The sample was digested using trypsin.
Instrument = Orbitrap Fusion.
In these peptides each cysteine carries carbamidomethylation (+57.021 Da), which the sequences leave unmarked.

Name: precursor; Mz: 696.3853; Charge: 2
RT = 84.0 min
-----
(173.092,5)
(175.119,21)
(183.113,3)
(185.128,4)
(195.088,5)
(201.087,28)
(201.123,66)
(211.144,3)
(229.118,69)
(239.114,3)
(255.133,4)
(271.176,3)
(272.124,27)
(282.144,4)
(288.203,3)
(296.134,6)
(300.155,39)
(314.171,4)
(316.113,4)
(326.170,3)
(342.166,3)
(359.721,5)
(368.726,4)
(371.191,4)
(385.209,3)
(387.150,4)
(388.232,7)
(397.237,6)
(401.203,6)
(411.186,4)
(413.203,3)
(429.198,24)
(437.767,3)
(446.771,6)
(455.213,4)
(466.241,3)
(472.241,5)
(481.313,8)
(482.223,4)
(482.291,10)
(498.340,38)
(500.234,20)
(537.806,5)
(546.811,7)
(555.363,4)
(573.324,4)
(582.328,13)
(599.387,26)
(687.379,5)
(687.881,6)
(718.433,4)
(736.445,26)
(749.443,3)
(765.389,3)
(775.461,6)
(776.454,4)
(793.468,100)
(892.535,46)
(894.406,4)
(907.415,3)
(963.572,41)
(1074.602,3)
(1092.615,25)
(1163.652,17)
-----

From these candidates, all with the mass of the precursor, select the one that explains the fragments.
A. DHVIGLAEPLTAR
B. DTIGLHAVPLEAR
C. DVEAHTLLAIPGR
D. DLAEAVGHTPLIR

Result: D, DLAEAVGHTPLIR.

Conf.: 99%
Fragment annotation: [(175.12, "y1"), (288.20, "y2"), (498.34, "y4"), (599.39, "y5"), (736.45, "y6"), (368.73, "y6^2+"), (793.47, "y7"), (397.24, "y7^2+"), (892.54, "y8"), (446.77, "y8^2+"), (963.57, "y9"), (482.29, "y9^2+"), (1092.62, "y10"), (546.81, "y10^2+"), (1163.65, "y11"), (582.33, "y11^2+"), (229.12, "b2"), (300.16, "b3"), (429.20, "b4"), (500.23, "b5"), (271.18, "y2-NH3"), (481.31, "y4-NH3"), (718.43, "y6-H2O"), (359.72, "y6-H2O^2+"), (775.46, "y7-H2O"), (388.23, "y7-H2O^2+"), (437.77, "y8-H2O^2+"), (1074.60, "y10-H2O"), (537.81, "y10-H2O^2+"), (573.32, "y11-H2O^2+"), (282.14, "b3-H2O"), (411.19, "b4-H2O"), (482.22, "b5-H2O"), (201.12, "a2"), (401.20, "a4"), (472.24, "a5"), (687.38, "parent-H2O^2+"), (173.09, "int(AE-CO)"), (185.13, "int(LA)"), (195.09, "int(GH)"), (201.09, "int(AE)"), (211.14, "int(PL)"), (239.11, "int(HT)"), (272.12, "int(AEA)"), (296.13, "int(GHT)"), (314.17, "int(LAE)"), (371.19, "int(AEAV)"), (385.21, "int(LAEA)"), (687.88, "parent-H2O^2+ 13C")]